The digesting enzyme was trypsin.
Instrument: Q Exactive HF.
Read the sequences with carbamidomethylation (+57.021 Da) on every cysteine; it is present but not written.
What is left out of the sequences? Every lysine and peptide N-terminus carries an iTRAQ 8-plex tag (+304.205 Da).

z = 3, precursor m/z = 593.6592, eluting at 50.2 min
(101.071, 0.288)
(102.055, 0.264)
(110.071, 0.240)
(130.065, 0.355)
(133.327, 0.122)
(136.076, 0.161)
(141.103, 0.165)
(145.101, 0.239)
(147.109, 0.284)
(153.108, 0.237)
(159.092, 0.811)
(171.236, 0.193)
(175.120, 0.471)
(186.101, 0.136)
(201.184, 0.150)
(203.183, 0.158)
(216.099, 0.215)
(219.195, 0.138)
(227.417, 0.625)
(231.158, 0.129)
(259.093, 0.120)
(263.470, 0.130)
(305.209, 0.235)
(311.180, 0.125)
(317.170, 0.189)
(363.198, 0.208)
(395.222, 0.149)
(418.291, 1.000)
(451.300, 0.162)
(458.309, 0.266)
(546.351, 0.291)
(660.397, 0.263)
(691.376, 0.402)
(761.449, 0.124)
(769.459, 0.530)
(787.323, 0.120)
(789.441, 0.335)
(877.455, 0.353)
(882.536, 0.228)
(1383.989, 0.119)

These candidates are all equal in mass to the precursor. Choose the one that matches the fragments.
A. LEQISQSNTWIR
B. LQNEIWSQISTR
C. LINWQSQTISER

It's B: LQNEIWSQISTR.

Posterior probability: 99%
Assignments:
ion	m/z
y1	175.120
y3	363.198
y6	691.376
y7	877.455
b1	418.291
b2	546.351
b3	660.397
b4	789.441
a4	761.449
imm(Q)	101.071
imm(E)	102.055
imm(W)	159.092